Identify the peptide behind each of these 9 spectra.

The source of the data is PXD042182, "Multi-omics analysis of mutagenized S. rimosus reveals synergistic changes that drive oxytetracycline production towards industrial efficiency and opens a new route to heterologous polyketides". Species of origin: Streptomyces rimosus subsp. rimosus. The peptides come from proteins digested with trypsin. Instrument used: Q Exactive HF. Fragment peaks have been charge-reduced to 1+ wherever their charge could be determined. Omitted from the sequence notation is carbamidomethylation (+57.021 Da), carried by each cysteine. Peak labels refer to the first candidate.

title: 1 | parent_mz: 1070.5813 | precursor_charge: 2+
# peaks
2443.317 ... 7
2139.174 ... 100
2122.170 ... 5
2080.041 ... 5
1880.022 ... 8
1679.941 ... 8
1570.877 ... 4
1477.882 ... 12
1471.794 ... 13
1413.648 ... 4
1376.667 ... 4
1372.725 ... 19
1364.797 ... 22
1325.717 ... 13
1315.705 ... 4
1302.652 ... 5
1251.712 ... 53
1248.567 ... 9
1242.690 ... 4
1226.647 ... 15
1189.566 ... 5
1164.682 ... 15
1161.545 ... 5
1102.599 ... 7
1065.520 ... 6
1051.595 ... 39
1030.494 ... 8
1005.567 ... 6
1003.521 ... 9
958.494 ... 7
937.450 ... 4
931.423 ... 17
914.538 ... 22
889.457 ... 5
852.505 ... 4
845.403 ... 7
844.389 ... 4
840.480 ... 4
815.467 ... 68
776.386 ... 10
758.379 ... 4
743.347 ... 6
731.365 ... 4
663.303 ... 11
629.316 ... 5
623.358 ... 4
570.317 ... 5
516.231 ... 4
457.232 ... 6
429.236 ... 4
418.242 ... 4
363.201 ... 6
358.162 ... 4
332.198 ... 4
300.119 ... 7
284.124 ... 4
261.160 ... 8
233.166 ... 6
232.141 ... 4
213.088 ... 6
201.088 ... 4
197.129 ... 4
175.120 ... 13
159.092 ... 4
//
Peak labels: y1+ at 175.120, y3+ at 363.201, y7+ at 815.467, y8+ at 914.538, y9+ at 1051.595, y10+ at 1164.682, y11+ at 1251.712, y12+ at 1364.797, y13+ at 1477.882, y15+ at 1679.941, y15++ at 840.480, y17+ at 1880.022, b2+ at 261.160, b3+ at 332.198, b6+ at 663.303, b7+ at 776.386, b11+ at 1226.647, b12+ at 1325.717, b7-H2O+ at 758.379, b9-H2O+ at 958.494, a2+ at 233.166, VP internal at 197.129, AE internal at 201.088, SDLI internal at 429.236
Suggested sequence: LFAESDLISLHVPLLESTR (0.99)
Molecular formula: C97H158N24O30 | Bonds covered: 12 of 18

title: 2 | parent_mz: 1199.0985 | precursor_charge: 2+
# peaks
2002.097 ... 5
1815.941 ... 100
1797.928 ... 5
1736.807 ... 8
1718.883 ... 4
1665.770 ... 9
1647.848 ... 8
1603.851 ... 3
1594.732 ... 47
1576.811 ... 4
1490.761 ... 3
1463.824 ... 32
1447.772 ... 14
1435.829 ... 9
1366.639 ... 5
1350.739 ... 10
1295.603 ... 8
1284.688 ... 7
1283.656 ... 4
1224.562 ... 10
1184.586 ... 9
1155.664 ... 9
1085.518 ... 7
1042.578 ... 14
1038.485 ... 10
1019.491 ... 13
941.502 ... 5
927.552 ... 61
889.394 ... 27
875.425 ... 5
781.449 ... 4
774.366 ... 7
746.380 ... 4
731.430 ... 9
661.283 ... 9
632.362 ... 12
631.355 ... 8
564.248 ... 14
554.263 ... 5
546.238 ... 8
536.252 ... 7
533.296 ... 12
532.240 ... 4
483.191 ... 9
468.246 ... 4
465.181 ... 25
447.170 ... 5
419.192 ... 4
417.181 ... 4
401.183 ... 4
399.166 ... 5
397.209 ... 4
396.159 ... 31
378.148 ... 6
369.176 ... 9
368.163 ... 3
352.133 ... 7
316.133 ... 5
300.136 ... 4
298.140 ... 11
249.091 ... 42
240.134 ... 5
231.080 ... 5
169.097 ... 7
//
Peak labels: y5+ at 533.296, y6+ at 632.362, y7+ at 731.430, y9+ at 927.552, y10+ at 1042.578, y11+ at 1155.664, y13+ at 1447.772, y14+ at 1576.811, y15+ at 1647.848, y16+ at 1718.883, y17+ at 1815.941, b2+ at 249.091, b3+ at 396.159, b4+ at 483.191, y17-H2O+ at 1797.928, b2-H2O+ at 231.080, b3-H2O+ at 378.148, b4-CH4SO+ at 419.192, b4-H2O+ at 465.181, b5-H2O+ at 564.248, a3+ at 368.163, PA internal at 169.097, PAA internal at 240.134, PAAE internal at 369.176, PAAEY internal at 532.240, PAAEYE internal at 661.283
Suggested sequence: M(+15.99)TFSVPAAEYELDPVVVSALDK (0.99)
Molecular formula: C108H169N23O36S | Bonds covered: 14 of 21

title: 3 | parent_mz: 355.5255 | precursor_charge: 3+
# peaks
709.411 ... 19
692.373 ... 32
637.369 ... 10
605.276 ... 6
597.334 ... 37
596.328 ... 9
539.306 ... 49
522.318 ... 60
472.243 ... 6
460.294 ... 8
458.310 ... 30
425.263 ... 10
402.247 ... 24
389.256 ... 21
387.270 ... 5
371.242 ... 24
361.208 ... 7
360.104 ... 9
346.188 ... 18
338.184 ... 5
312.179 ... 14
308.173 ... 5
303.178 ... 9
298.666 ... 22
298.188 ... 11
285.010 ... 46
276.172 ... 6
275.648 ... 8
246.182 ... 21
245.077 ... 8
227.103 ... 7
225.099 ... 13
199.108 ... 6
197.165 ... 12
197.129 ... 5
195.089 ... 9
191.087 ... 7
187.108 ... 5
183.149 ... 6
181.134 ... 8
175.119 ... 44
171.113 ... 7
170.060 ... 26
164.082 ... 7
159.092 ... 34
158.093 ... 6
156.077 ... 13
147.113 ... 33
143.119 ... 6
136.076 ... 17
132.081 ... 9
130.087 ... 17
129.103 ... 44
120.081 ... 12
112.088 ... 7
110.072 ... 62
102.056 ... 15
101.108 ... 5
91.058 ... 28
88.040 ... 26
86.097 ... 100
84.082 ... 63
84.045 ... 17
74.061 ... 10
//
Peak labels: y1+ at 147.113, y1++ at 74.061, y2+ at 246.182, y3+ at 361.208, y5+ at 605.276, b2+ at 276.172, b3+ at 389.256, b4+ at 460.294, y1-H2O+ at 129.103, y1-NH3+ at 130.087, y4-H2O+ at 472.243, b3-H2O+ at 371.242, a1+ at 101.108, DED internal at 360.104, Imm-E-H2O at 84.045, Imm-K-NH3 at 84.082, Imm-L/I at 86.097, Imm-D at 88.040, Imm-E at 102.056, Imm-F at 120.081
Suggested sequence: KFIADEDVK (0.99)
Molecular formula: C48H77N11O16 | Bonds covered: 6 of 8

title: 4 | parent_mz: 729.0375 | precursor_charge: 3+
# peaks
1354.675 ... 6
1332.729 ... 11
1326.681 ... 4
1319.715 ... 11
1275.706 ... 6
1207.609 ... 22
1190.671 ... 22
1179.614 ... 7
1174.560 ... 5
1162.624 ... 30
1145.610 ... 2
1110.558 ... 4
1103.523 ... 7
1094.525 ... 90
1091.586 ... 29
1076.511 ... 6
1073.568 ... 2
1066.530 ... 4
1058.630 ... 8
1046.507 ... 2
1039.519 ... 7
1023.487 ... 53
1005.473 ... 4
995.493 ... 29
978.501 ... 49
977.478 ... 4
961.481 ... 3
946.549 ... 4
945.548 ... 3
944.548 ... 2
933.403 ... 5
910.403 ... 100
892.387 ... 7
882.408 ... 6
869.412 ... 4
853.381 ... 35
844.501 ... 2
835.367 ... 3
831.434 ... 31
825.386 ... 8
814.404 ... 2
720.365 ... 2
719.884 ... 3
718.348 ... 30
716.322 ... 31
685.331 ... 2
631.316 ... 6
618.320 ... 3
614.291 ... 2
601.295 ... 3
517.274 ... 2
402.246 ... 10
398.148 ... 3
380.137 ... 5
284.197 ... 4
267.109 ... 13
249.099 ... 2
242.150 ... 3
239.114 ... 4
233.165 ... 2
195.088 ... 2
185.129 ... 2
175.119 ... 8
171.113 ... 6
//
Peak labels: y1+ at 175.119, y3+ at 402.246, y4+ at 517.274, y5+ at 631.316, y6+ at 718.348, y7+ at 831.434, y8+ at 978.501, y9+ at 1091.586, y10+ at 1162.624, y11+ at 1275.706, y12+ at 1332.729, b5+ at 601.295, b6+ at 716.322, b7+ at 853.381, b8+ at 910.403, b9+ at 1023.487, b10+ at 1094.525, b11+ at 1207.609, b12+ at 1354.675, y5-NH3+ at 614.291, y7-NH3+ at 814.404, y8-NH3+ at 961.481, y9-H2O+ at 1073.568, b7-H2O+ at 835.367, b8-H2O+ at 892.387, b9-H2O+ at 1005.473, b10-H2O+ at 1076.511, a7+ at 825.386, a8+ at 882.408, a9+ at 995.493, a10+ at 1066.530, a11+ at 1179.614, a12+ at 1326.681, GL internal at 171.113, LA internal at 185.129, HG internal at 195.088, GLA internal at 242.150
Suggested sequence: RDETVDHGLALFLSNDNLR (0.99)
Molecular formula: C93H149N29O32 | Bonds covered: 13 of 18

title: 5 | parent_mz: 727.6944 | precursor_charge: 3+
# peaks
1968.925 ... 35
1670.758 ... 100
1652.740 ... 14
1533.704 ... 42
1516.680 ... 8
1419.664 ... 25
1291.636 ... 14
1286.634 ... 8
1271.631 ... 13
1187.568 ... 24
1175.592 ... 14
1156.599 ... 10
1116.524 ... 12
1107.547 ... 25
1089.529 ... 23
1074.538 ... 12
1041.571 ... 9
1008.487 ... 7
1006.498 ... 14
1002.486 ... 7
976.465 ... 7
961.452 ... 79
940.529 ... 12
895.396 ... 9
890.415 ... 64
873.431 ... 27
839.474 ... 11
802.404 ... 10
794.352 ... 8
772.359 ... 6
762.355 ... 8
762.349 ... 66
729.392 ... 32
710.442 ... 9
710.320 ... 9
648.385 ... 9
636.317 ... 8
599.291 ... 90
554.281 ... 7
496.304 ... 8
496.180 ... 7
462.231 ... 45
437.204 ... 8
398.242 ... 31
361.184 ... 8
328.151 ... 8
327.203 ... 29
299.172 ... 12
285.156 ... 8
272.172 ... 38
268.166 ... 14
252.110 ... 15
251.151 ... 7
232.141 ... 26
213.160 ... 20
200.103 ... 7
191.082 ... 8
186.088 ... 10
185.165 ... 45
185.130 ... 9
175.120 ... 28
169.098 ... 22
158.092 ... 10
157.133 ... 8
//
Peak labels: y1+ at 175.120, y2+ at 232.141, y3+ at 361.184, y4+ at 462.231, y5+ at 599.291, y6+ at 762.355, y7+ at 890.415, y8+ at 961.452, y9+ at 1074.538, y10+ at 1175.592, y12+ at 1419.664, y13+ at 1533.704, y14+ at 1670.758, y17+ at 1968.925, b2+ at 213.160, b3+ at 327.203, b4+ at 398.242, b6+ at 648.385, b9+ at 1006.498, b10+ at 1107.547, b10++ at 554.281, y1-NH3+ at 158.092, y13-NH3+ at 1516.680, y14-H2O+ at 1652.740, b10-H2O+ at 1089.529, a2+ at 185.165, AI-CO internal at 157.133, AI internal at 185.130, NA internal at 186.088, AQ internal at 200.103, IH internal at 251.151, HN internal at 252.110, VNA internal at 285.156, NAI internal at 299.172, HNED internal at 496.180
Suggested sequence: LVNAIHNEDTLAQYHTEGR (0.99)
Molecular formula: C93H145N29O32 | Bonds covered: 16 of 18

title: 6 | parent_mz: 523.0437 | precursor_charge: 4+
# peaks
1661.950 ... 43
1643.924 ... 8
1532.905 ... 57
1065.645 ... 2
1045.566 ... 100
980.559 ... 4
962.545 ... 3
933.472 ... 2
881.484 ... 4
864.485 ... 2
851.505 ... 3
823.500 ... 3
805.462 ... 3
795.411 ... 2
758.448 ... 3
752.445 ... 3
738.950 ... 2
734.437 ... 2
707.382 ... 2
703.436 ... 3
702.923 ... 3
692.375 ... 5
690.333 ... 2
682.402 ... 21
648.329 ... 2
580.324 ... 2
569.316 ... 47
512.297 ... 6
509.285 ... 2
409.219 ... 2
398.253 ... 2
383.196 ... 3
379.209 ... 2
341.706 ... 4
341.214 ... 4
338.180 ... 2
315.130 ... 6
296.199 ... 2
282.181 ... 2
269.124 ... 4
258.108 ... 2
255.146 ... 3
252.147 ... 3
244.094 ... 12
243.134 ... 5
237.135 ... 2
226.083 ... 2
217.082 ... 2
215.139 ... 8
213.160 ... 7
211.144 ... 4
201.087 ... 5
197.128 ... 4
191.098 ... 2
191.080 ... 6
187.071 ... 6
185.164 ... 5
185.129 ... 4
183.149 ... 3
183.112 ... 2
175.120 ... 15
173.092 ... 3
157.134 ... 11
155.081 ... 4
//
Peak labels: y1+ at 175.120, y4+ at 512.297, y5+ at 569.316, y6+ at 682.402, y6++ at 341.706, y13++ at 702.923, y15+ at 1532.905, y16+ at 1661.950, b3+ at 244.094, b4+ at 315.130, y15-NH3++ at 758.448, y16-H2O+ at 1643.924, b3-H2O+ at 226.083, AL-CO internal at 157.134, EA-CO internal at 173.092, PL-CO internal at 183.149, AL internal at 185.129, VL-CO internal at 185.164, GE internal at 187.071, EA internal at 201.087, PL internal at 211.144, VL internal at 213.160, LE-CO internal at 215.139, LE internal at 243.134, GEA internal at 258.108, GALR internal at 398.253
Suggested sequence: GGEALEGALRPLGSVLGSIHR (0.90)
Molecular formula: C90H153N29O28 | Bonds covered: 9 of 20

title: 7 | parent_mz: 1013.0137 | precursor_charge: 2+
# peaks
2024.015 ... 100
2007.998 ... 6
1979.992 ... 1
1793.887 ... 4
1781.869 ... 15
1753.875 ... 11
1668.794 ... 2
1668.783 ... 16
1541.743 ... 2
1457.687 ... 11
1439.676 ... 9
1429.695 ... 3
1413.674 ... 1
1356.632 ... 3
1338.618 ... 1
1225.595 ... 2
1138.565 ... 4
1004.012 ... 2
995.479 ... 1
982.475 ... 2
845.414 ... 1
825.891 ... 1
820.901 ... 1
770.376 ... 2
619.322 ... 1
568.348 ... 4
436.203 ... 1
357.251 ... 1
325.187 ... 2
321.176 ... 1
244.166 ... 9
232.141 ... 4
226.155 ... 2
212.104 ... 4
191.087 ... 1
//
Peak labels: y2+ at 244.166, y3+ at 357.251, y5+ at 568.348, b5+ at 619.322, b7+ at 845.414, b8+ at 982.475, b10+ at 1138.565, b11+ at 1225.595, b12+ at 1356.632, b13+ at 1457.687, b15+ at 1668.783, b16+ at 1781.869, y2-H2O+ at 226.155, b12-H2O+ at 1338.618, b13-H2O+ at 1439.676, b15-H2O++ at 825.891, a13+ at 1429.695, a16+ at 1753.875, precursor-H2O++ at 1004.012, PNI internal at 325.187
Suggested sequence: LGYERPEHGVSMTPNIPK (0.99)
Molecular formula: C89H141N25O27S | Bonds covered: 9 of 17

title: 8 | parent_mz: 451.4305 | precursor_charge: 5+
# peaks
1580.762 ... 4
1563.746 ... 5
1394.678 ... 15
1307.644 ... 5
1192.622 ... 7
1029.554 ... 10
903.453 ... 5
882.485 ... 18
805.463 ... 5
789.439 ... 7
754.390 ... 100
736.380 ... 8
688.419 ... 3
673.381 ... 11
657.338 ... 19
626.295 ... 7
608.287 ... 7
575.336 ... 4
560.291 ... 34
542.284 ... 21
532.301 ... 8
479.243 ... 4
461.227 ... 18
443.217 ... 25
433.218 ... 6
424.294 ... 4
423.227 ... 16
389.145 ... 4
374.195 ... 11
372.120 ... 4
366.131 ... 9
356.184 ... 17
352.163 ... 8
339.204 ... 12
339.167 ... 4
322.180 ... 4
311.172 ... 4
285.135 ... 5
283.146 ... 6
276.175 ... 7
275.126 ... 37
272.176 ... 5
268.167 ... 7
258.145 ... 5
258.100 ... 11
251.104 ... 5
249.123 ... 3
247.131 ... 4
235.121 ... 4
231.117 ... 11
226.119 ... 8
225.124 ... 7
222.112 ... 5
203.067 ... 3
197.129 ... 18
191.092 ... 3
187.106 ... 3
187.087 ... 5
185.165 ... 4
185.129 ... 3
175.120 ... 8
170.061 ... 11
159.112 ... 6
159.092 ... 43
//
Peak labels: y3+ at 423.227, y5+ at 657.338, y6+ at 754.390, y7+ at 882.485, y8+ at 1029.554, y9+ at 1192.622, y10+ at 1307.644, y11+ at 1394.678, y12+ at 1580.762, b2+ at 275.126, b3+ at 374.195, b4+ at 461.227, b4++ at 231.117, b5+ at 560.291, b6+ at 673.381, y2-H2O+ at 258.145, y6-H2O+ at 736.380, b3-H2O+ at 356.184, b4-H2O+ at 443.217, b4-H2O++ at 222.112, b5-H2O+ at 542.284, a2+ at 247.131, a5+ at 532.301, VS-CO internal at 159.112, VS internal at 187.106, SD internal at 203.067, PH internal at 235.121, HF internal at 285.135, SDY internal at 366.131, WSD internal at 389.145, PPHF internal at 479.243, PPHFE internal at 608.287, Imm-W at 159.092
Suggested sequence: HHVSVLWSDYFKPPHFEK (0.99)
Molecular formula: C109H149N27O26 | Bonds covered: 13 of 17

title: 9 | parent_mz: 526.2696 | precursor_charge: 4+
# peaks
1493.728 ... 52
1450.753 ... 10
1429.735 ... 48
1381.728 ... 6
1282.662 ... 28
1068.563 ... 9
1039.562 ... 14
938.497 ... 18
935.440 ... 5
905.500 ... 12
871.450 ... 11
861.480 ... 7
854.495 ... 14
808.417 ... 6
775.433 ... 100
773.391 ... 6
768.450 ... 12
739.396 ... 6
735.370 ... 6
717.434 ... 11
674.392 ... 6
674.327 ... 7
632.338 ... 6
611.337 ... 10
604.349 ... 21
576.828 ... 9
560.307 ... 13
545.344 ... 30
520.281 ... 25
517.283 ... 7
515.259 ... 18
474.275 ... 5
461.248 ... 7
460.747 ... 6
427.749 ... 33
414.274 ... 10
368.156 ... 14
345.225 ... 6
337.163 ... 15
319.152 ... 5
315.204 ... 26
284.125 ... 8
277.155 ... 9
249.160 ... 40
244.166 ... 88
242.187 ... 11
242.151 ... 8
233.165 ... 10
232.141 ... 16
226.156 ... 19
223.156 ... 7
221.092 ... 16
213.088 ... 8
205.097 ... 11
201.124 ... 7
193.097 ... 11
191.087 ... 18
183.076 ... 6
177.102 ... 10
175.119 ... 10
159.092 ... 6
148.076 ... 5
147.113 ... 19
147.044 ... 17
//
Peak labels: y1+ at 147.113, y2+ at 244.166, y3+ at 315.204, y4+ at 414.274, y8+ at 935.440, y13+ at 1493.728, b2+ at 221.092, b9+ at 1068.563, b11+ at 1282.662, b12+ at 1381.728, b12+++ at 461.248, y2-H2O+ at 226.156, y13-CH4SO+ at 1429.735, a2+ at 193.097, PPQHVD internal at 674.327
Suggested sequence: YGFIKPPQHVDVCM(+15.99)VAPK (0.99)
Molecular formula: C96H148N24O25S2 | Bonds covered: 10 of 17